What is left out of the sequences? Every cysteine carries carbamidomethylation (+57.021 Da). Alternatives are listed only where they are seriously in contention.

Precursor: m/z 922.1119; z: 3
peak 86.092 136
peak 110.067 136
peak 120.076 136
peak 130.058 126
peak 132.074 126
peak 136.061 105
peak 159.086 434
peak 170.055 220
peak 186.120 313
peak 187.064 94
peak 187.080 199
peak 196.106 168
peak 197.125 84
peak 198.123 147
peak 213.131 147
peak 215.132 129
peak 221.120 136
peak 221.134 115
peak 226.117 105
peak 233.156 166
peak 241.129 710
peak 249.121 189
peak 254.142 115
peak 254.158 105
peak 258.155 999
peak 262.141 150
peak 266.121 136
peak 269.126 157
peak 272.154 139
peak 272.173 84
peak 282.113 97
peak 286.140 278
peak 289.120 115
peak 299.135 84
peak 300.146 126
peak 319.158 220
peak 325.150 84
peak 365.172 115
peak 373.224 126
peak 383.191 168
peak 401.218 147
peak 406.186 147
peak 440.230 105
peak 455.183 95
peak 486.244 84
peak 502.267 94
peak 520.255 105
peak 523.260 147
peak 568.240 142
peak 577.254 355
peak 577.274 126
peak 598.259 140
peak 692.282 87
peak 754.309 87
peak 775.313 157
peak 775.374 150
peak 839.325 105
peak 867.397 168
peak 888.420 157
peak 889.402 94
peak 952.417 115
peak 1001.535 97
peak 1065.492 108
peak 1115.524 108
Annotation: 577.254 = y6; 319.158 = y3; 262.141 = y2; 406.186 = y4; 952.417 = y9; 1065.492 = y10; 839.325 = y8; 692.282 = y7
Peptide: WVEGLTFIGESASGHQILM(+15.99)DGNSGDK [good]
Modified residues: oxidation on M19
Formula: C119H182N32O42S
Monoisotopic mass: 2763.2810 Da
Precursor mass error: +11.9 ppm
Matched intensity: 12%
Bonds covered: 8 of 25
Source protein: OsmC family protein (yhfA, A6TEZ5)
Taxon: Klebsiella pneumoniae
Observed mass: 2763.314 Da
Order not fixed by the main ion series: W1-Q16, G21-N22, D25-K26

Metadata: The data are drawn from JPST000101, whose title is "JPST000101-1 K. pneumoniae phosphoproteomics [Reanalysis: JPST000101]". This one is from Klebsiella pneumoniae. Bacterial proteins digested, phosphopeptides enriched, analysed by LC-MS/MS on a TripleTOF 5600. Conditions of this sample: extract: phosphopeptide enrichment. The protease used was trypsin. MS/MS acquired on TripleTOF 5600.